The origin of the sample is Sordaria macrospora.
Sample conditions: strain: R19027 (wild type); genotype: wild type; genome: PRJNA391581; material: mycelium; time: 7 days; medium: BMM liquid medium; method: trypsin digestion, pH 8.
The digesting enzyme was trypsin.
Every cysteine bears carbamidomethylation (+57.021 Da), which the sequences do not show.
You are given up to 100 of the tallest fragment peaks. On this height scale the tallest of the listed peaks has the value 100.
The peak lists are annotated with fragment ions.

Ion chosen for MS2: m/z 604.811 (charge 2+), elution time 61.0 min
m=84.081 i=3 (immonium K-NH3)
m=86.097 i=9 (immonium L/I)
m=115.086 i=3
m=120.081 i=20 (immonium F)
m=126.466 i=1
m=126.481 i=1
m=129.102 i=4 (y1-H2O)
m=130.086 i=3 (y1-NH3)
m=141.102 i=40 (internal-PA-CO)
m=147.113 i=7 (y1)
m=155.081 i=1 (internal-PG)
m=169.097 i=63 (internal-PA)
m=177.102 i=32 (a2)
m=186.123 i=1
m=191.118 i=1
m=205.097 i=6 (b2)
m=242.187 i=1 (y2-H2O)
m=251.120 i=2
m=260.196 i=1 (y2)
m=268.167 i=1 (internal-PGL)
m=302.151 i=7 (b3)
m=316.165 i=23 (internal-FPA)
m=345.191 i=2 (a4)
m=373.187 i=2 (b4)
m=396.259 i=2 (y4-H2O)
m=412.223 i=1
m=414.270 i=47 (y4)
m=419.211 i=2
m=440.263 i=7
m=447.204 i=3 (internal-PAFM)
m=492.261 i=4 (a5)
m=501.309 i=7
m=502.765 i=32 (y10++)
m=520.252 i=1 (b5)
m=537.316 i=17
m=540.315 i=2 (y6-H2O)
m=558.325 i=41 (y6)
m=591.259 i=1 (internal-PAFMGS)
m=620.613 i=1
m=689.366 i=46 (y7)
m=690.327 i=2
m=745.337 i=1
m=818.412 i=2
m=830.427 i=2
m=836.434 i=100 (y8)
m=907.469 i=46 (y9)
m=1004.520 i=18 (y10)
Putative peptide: GFPAFMGSPGLK - 99%
Mods: none
Monoisotopic mass: 1207.6060 Da
Cleavages seen: 8 of 11
Protein match: Exo-1,4-beta-D-glucosaminidase (SMACR_05835, A0A8S8ZJT7)
Position in protein: 502-513
Neutral mass: 1207.607 Da